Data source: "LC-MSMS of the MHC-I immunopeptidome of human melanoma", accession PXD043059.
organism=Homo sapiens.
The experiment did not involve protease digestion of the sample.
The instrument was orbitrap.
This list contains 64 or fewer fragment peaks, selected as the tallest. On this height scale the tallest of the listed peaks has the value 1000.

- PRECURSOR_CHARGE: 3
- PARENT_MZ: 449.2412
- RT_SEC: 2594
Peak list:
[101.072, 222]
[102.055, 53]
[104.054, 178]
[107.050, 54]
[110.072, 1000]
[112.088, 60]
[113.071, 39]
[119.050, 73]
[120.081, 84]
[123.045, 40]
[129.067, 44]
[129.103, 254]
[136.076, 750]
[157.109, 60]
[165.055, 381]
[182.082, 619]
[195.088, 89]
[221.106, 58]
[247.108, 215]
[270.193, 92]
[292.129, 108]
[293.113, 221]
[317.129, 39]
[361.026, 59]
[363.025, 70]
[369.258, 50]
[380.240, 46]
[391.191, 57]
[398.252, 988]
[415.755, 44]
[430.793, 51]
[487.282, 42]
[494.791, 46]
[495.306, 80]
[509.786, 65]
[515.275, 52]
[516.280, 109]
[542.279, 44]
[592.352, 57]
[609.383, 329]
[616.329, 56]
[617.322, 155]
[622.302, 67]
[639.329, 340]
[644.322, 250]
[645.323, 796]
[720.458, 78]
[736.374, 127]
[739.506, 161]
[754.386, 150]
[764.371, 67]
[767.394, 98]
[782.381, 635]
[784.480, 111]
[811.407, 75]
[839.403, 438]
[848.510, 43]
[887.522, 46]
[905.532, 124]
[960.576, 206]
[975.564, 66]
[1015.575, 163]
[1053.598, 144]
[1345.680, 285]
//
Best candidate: RLQPPKQGMQY (very high)
Mods: none
Monoisotopic mass: 1344.6972 Da
Precursor mass error: +3.4 ppm
Backbone bonds with an ion: 8 of 10
Precursor neutral mass: 1344.702 Da
Fragment assignments: 101.072 imm(Q) | 104.054 imm(M) | 112.088 imm(R-NH3) | 136.076 imm(Y) | 182.082 y1+ | 270.193 b2+ | 292.129 y2-H2O+ | 293.113 y2-NH3+ | 317.129 QGM internal | 380.240 b3-H2O+ | 398.252 b3+ | 415.755 b7-H2O++ | 495.306 b4+ | 509.786 b9-H2O++ | 542.279 PKQGM internal | 592.352 b5+ | 639.329 PPKQGM internal | 720.458 b6+ | 848.510 b7+ | 887.522 b8-H2O+ | 905.532 b8+